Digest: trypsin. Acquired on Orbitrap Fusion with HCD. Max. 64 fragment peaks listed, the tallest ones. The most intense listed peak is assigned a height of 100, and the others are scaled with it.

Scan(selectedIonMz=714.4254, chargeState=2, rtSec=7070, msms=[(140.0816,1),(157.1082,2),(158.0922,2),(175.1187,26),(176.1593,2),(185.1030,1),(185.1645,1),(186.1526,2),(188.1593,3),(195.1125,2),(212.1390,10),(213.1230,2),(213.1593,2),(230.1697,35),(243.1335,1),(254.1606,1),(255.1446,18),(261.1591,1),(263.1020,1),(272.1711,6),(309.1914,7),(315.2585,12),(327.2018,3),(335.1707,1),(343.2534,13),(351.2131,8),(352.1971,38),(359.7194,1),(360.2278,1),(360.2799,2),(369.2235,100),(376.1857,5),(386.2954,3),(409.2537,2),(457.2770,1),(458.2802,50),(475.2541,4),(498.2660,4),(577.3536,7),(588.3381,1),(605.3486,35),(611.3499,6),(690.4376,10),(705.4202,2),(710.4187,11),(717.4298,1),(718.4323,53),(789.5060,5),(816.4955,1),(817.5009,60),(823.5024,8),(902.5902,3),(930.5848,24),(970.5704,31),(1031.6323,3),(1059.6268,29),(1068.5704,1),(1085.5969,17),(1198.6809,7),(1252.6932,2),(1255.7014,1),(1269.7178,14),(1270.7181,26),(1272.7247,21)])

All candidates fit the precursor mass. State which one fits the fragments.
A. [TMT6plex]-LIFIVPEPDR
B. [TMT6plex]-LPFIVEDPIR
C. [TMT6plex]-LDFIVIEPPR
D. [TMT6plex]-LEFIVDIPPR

Which one? C, [TMT6plex]-LDFIVIEPPR.

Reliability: almost certain
Peaks accounted for: 175.1187 y1 | 272.1711 y2 | 369.2235 y3 | 498.2660 y4 | 611.3499 y5 | 710.4187 y6 | 823.5024 y7 | 970.5704 y8 | 1085.5969 y9 | 343.2534 b1 | 458.2802 b2 | 605.3486 b3 | 718.4323 b4 | 817.5009 b5 | 930.5848 b6 | 1059.6268 b7 | 157.1082 y1-H2O | 158.0922 y1-NH3 | 254.1606 y2-H2O | 255.1446 y2-NH3 | 351.2131 y3-H2O | 352.1971 y3-NH3 | 1068.5704 y9-NH3 | 315.2585 a1 | 577.3536 a3 | 690.4376 a4 | 789.5060 a5 | 902.5902 a6 | 1031.6323 a7 | 705.4202 parent-H2O 2+ | 185.1645 internal IV-CO | 195.1125 internal PP | 213.1593 internal IV | 243.1335 internal IE | 261.1591 internal FI | 263.1020 internal DF | 360.2278 internal FIV | 376.1857 internal DFI | 475.2541 internal DFIV | 230.1697 intact tag